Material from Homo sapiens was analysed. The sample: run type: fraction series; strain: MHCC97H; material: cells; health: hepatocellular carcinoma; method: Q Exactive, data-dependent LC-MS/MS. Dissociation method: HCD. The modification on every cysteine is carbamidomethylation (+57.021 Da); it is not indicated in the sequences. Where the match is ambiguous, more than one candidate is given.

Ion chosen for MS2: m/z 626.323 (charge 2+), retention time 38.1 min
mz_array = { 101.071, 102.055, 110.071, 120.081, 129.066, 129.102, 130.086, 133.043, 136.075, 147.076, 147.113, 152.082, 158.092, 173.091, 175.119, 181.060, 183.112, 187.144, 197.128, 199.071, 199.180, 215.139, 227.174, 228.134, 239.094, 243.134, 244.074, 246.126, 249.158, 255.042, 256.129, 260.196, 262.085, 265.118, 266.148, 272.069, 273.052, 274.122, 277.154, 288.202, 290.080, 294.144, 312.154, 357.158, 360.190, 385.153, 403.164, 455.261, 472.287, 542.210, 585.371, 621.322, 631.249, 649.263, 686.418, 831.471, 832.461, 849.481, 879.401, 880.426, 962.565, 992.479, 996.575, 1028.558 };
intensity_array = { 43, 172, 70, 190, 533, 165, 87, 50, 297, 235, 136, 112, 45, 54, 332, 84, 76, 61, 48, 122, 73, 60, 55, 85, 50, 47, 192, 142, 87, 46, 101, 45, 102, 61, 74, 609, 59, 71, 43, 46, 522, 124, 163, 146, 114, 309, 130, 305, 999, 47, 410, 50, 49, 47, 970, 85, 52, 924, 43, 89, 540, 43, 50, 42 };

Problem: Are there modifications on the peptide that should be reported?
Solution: Modifications to report: none.

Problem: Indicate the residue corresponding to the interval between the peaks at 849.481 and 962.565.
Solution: They sit 113.084 apart, and that matches leucine or isoleucine (L/I) (residue mass 113.084).

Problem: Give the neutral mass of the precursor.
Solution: Subtract 1.00728 from the m/z and multiply the result by 2: 1250.631 Da.

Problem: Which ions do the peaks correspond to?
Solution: y1 175.119 | y2 288.202 | y4 472.287 | y5 585.371 | y6 686.418 | y7 849.481 | y8 962.565 | b2 290.080 | b3 403.164 | y1-NH3 158.092 | y4-NH3 455.261 | y7-H2O 831.471 | y7-NH3 832.461 | b2-H2O 272.069 | b3-H2O 385.153 | b5-H2O 649.263 | a1 102.055 | a2 262.085 | internal TL-CO 187.144 | internal TL-H2O 197.128 | internal TL 215.139 | internal CL-CO 246.126 | internal LY-CO 249.158 | internal YT 265.118 | internal CL 274.122 | internal LY 277.154 | imm. C(cam) 133.043 | imm. Y 136.075

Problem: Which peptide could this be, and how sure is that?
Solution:
#1 ECLYTLPSLR - 99%

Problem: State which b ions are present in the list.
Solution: b2 and b3.

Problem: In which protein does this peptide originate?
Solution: Protein flightless-1 homolog (FLII, Q13045), residues 240 to 249.

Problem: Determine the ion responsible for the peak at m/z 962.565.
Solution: The ion y8 gives the peak at m/z 962.565; it corresponds to the last 8 residues (LYTLPSLR), charge 1+.